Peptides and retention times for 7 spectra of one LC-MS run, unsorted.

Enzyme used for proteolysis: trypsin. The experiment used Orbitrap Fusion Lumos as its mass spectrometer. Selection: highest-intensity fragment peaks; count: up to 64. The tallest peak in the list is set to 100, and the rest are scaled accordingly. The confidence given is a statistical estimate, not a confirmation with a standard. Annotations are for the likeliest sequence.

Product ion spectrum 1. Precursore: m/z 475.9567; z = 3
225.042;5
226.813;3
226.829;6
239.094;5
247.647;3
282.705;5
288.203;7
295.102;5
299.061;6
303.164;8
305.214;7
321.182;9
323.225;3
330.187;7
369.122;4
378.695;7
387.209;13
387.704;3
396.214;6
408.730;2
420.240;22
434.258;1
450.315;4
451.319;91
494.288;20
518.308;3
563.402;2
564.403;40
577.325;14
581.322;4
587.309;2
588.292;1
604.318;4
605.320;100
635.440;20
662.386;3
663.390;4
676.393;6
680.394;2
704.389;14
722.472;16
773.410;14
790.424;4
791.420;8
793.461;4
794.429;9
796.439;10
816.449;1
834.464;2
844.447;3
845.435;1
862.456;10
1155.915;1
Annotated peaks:
605.320 → b3+
451.319 → y1+
564.403 → y2+
420.240 → b1+
635.440 → y3+
722.472 → y4+
577.325 → a3+
773.410 → b5-H2O+
704.389 → b4+
862.456 → b6+
791.420 → b5+
305.214 → intact tag
676.393 → a4+
282.705 → y2++
844.447 → b6-H2O+
834.464 → a6+
587.309 → b3-H2O+
588.292 → b3-NH3+
845.435 → b6-NH3+
Matches:
* (tmtpro)-N(deam)GQVSAIK(tmtpro)	0.99
tR = 48.1 min

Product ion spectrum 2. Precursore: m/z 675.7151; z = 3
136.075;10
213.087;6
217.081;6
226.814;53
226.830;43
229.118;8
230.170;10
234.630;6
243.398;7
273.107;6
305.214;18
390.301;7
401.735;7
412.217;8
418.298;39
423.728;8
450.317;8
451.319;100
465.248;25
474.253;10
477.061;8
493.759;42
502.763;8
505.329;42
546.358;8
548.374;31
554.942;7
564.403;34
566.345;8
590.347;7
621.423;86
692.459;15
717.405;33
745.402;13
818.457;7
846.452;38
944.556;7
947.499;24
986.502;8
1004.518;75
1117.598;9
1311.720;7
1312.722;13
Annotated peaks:
451.319 → y1+
621.423 → y3+
1004.518 → b7+
505.329 → b2+
418.298 → b1+
846.452 → b5+
564.403 → y2+
717.405 → b4+
947.499 → b6+
305.214 → intact tag
692.459 → y4+
1117.598 → b8+
229.118 → ID internal
986.502 → b7-H2O+
390.301 → a1+
818.457 → a5+
590.347 → y9++
213.087 → PD internal
217.081 → DT internal
Matches:
* (tmtpro)-ISPDQ(deam)TGIDTAGIK(tmtpro)	0.99
tR = 66.7 min

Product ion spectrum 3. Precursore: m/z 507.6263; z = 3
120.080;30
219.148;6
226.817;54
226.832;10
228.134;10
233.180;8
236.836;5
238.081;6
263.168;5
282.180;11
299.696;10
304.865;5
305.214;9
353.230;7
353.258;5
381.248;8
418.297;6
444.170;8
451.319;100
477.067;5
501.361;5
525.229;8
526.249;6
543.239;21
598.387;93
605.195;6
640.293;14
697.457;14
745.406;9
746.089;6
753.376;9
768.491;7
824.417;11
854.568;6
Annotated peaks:
451.319 → y1+
598.387 → y2+
120.080 → imm F
543.239 → b5+
640.293 → b6+
697.457 → y3+
282.180 → PLA internal
824.417 → b8+
228.134 → b2+
299.696 → y2++
753.376 → b7+
305.214 → intact tag
525.229 → b5-H2O+
381.248 → PLAV internal
444.170 → QGEE internal
768.491 → y4+
Matches:
* VQGEEPLAVFK(tmtpro)	0.99
tR = 71.0 min

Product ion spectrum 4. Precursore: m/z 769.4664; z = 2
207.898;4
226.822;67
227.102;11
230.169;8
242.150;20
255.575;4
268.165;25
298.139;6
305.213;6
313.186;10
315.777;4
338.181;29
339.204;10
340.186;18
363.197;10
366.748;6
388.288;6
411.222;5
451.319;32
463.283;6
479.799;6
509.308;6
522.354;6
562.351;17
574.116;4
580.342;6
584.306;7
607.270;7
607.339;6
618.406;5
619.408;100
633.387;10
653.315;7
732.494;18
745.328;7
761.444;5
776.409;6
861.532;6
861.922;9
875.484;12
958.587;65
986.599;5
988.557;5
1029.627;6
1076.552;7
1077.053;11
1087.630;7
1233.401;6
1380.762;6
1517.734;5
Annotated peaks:
619.408 → y3+
958.587 → y6+
451.319 → y1+
268.165 → APV internal
242.150 → b2+
340.186 → PEL internal
732.494 → y4+
227.102 → PE internal
339.204 → APVA internal
313.186 → b3+
298.139 → APE internal
522.354 → y2+
1029.627 → y7+
861.532 → y5+
305.213 → intact tag
509.308 → b5+
580.342 → b6+
479.799 → y6++
411.222 → APEL internal
Matches:
* LQAPVAPELPAK(tmtpro)	0.99
tR = 63.4 min

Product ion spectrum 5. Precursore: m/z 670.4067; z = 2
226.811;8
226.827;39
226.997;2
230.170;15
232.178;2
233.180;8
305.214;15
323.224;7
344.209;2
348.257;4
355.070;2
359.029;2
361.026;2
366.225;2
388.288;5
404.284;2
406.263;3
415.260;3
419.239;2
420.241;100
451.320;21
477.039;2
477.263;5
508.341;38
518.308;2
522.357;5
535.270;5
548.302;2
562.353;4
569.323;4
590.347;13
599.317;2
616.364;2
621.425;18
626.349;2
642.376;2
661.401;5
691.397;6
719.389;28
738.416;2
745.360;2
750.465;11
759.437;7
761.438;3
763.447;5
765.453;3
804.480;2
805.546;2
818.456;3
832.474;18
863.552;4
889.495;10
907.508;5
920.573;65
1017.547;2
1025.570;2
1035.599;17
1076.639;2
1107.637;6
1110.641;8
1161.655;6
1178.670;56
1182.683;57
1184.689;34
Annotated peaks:
420.241 → b1+
920.573 → y6+
508.341 → y2+
719.389 → b4+
451.320 → y1+
621.425 → y3+
832.474 → b5+
305.214 → intact tag
590.347 → b3+
750.465 → y4+
889.495 → b6+
691.397 → a4+
661.401 → prec-H2O++
477.263 → b2+
562.353 → a3+
863.552 → y5+
804.480 → a5+
Matches:
* (tmtpro)-N(deam)GLEIGK(tmtpro)	0.99
tR = 58.0 min

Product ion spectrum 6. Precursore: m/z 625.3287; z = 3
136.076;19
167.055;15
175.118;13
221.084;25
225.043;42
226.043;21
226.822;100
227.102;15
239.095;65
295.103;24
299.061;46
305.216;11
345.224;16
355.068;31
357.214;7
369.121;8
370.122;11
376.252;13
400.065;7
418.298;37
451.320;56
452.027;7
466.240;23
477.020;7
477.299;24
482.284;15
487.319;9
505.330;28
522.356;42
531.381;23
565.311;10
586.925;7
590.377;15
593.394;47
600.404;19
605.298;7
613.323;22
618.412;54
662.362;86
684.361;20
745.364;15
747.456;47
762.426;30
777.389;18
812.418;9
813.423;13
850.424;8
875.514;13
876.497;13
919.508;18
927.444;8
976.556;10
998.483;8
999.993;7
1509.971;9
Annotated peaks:
618.412 → b3+
747.456 → b4+
418.298 → b1+
505.330 → b2+
613.323 → y5+
684.361 → y6+
600.404 → b3-H2O+
345.224 → y3+
482.284 → y4+
175.118 → y1+
876.497 → b5+
305.216 → intact tag
487.319 → b2-H2O+
812.418 → y7+
998.483 → y9+
927.444 → y8+
Matches:
* (tmtpro)-LSLEEAN(deam)QAMHGLR	0.95
tR = 70.8 min

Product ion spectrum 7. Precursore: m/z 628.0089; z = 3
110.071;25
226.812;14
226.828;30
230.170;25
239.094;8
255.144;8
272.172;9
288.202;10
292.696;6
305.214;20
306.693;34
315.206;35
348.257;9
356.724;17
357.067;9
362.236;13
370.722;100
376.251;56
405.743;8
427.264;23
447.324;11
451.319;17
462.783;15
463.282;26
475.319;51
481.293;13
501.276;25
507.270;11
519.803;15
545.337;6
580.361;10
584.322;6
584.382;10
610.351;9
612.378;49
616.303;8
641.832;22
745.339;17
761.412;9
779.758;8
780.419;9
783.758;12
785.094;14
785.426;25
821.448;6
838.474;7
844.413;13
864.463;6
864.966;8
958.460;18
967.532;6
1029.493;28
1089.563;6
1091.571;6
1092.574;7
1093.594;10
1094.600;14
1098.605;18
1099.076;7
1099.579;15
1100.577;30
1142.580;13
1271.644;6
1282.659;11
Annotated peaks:
370.722 → b4++
475.319 → b2+
612.378 → b3+
306.693 → b3++
1029.493 → y9+
501.276 → y4+
110.071 → imm H
427.264 → b5++
305.214 → intact tag
958.460 → y8+
519.803 → b7++
462.783 → b6++
1142.580 → y10+
844.413 → y7+
362.236 → b1+
447.324 → a2+
584.382 → a3+
272.172 → y2+
255.144 → y2-NH3+
616.303 → y5+
Matches:
* (tmtpro)-GIHQLANVEN(deam)QTPR	0.95
tR = 48.7 min